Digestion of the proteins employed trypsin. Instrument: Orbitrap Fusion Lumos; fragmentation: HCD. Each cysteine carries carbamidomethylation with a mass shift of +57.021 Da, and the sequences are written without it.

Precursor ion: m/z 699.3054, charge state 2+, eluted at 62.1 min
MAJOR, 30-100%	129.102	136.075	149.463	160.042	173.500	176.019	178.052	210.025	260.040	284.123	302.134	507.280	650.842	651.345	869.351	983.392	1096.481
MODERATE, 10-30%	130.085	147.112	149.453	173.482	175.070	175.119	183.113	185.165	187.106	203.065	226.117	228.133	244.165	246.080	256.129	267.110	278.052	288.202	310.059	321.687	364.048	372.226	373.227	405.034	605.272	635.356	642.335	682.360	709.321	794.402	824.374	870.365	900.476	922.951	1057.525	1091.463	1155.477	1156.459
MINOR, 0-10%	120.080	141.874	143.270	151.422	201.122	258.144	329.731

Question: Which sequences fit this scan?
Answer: DSVLNCSDCSIK (prob. 0.99)

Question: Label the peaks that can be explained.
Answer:
* 147.112 = y1
* 709.321 = y6
* 869.351 = y7
* 983.392 = y8
* 1096.481 = y9
* 203.065 = b2
* 302.134 = b3
* 129.102 = y1-H2O
* 130.085 = y1-NH3
* 284.123 = b3-H2O
* 175.070 = a2

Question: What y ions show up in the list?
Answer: y1, y6, y7, y8 and y9.

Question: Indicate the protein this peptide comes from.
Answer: Tudor domain-containing protein 7 (Tdrd7, Q8K1H1), residues 781 to 792.